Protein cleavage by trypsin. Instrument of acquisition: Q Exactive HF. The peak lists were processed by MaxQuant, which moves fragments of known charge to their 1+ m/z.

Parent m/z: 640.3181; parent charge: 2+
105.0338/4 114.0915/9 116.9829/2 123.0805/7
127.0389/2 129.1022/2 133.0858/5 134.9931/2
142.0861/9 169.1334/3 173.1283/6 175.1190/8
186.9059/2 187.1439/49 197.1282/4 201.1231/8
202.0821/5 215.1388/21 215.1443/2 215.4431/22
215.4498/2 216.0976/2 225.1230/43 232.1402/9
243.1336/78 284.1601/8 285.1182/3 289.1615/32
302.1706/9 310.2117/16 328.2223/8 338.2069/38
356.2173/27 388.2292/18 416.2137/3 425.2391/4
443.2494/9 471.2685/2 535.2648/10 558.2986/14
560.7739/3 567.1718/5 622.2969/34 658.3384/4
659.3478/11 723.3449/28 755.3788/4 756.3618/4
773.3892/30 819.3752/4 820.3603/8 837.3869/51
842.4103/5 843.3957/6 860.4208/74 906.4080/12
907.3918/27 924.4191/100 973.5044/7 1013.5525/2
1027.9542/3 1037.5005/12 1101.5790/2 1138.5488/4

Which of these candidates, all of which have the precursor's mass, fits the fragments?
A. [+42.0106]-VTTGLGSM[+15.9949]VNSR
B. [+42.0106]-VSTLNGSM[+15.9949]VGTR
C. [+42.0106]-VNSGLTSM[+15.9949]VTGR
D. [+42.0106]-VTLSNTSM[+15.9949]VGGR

D, that is, [+42.0106]-VTLSNTSM[+15.9949]VGGR.

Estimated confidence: 99%
Annotation: y1+ +R (175.1190); y2+ +G (232.1402); y3+ +G (289.1615); y4+ +V (388.2292); y5+ +M[+15.9949] (535.2648); y6+ +S (622.2969); y7+ +T (723.3449); y8+ +N (837.3869); y9+ +S (924.4191); y10+ +L (1037.5005); y11+ +T (1138.5488); b1+ +[+42.0106]-V (142.0861); b2+ +T (243.1336); b3+ +L (356.2173); b4+ +S (443.2494); b6+ +NT (658.3384); y5-CH4SO+ (471.2685); y6-CH4SO+ (558.2986); y7-CH4SO+ (659.3478); y8-CH4SO+ (773.3892); y8-H2O+ (819.3752); y8-NH3+ (820.3603); y9-CH4SO+ (860.4208); y9-H2O+ (906.4080); y9-NH3+ (907.3918); y10-CH4SO+ (973.5044); y11-H2O++ (560.7739); b2-H2O+ (225.1230); b3-H2O+ (338.2069); b4-H2O+ (425.2391); a1+ (114.0915); a2+ (215.1388); a3+ (328.2223); LS-CO internal (173.1283); LS internal (201.1231); SN internal (202.0821); NT internal (216.0976); TLS-H2O internal (284.1601); TLS internal (302.1706); TLSN internal (416.2137)